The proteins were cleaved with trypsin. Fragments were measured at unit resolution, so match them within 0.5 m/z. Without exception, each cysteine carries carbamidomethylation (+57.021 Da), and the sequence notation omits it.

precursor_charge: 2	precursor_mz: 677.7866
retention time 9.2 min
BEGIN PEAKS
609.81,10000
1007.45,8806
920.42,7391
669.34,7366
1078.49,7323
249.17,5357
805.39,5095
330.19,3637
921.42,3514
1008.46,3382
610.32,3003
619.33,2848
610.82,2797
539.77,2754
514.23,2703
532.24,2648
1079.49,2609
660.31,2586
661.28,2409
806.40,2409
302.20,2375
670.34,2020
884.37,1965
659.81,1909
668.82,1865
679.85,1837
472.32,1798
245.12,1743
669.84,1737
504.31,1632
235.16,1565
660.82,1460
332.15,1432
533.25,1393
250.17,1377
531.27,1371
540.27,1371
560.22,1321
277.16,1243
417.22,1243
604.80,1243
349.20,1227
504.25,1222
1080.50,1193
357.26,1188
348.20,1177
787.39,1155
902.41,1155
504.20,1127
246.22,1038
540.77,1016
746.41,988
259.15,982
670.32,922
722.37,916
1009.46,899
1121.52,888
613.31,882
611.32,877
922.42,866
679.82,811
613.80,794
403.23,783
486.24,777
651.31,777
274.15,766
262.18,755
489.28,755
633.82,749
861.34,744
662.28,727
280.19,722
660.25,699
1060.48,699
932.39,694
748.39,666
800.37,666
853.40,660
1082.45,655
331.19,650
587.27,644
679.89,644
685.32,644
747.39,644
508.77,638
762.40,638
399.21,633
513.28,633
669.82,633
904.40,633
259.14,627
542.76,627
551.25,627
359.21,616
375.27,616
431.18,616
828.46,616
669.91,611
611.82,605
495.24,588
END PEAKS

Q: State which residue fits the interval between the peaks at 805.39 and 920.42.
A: With a residue mass of 115.03, aspartate (D) matches the gap of 115.03.

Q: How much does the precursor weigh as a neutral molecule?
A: Neutral mass = 2 × (m/z − 1.00728) = 1353.559 Da.

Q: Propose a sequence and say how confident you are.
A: EFASDEGDEEVK [0.99]

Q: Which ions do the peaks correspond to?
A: 246.22 y2, 375.27 y3, 504.31 y4, 619.33 y5, 805.39 y7, 403.23 y7 2+, 920.42 y8, 1007.45 y9, 1078.49 y10, 539.77 y10 2+, 613.31 y11 2+, 277.16 b2, 348.20 b3, 357.26 y3-H2O, 486.24 y4-H2O, 787.39 y7-H2O, 902.41 y8-H2O, 1060.48 y10-H2O, 259.15 b2-H2O, 330.19 b3-H2O, 417.22 b4-H2O, 532.24 b5-H2O, 249.17 a2, 651.31 a6, 668.82 precursor-H2O 2+, 806.40 y7 M+1, 921.42 y8 M+1, 1008.46 y9 M+1, 1079.49 y10 M+1

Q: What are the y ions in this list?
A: y2, y3, y4, y5, y7, y8, y9, y10 and y11.